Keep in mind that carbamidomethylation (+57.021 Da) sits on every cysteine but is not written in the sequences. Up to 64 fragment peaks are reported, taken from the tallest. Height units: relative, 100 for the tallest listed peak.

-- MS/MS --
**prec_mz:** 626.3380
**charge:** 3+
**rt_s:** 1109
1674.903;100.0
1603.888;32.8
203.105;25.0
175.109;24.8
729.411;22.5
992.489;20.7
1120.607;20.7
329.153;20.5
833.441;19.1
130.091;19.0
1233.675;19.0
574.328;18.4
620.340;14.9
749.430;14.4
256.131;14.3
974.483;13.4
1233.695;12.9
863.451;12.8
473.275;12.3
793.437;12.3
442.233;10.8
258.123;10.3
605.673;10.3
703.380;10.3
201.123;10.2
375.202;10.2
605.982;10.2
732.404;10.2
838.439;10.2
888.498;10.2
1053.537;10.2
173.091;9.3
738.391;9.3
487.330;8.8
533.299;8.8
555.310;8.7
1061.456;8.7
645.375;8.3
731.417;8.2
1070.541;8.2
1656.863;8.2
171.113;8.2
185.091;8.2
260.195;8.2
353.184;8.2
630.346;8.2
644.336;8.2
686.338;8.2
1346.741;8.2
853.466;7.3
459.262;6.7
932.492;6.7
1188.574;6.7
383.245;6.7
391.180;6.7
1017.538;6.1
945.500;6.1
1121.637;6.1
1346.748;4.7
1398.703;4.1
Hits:
1. TTAEQLLKENFDNLLK | high
PTMs: none | Bonds covered: 10 of 15 | Observed mass: 1875.992 Da | Residues the ladder does not order: E4-Q5, F11-D12, N13-L14, L15-K16
Matched peaks: 173.091 -> int. TA, 175.109 -> a2+, 185.091 -> b2-H2O+, 203.105 -> b2+, 256.131 -> b3-H2O+, 260.195 -> y2+, 442.233 -> int. AEQL, 487.330 -> y4+, 620.340 -> p-H2O+++, 644.336 -> b6+, 729.411 -> y12-NH3++, 731.417 -> y6-H2O+, 732.404 -> y6-NH3+, 749.430 -> y6+, 793.437 -> y13-H2O++, 863.451 -> y7+, 974.483 -> y8-H2O+, 992.489 -> y8+, 1120.607 -> y9+, 1233.675 -> y10+, 1346.748 -> y11+, 1603.888 -> y13+, 1656.863 -> y14-H2O+, 1674.903 -> y14+

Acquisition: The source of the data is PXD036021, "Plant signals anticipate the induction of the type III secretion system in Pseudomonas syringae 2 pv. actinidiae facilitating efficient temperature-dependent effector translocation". Sample: Pseudomonas syringae. The sample: material: culture supernatant (secretome); medium: hrp-inducing minimal medium (HIM). Proteins were cut into peptides with trypsin. MS instrument: TripleTOF 5600.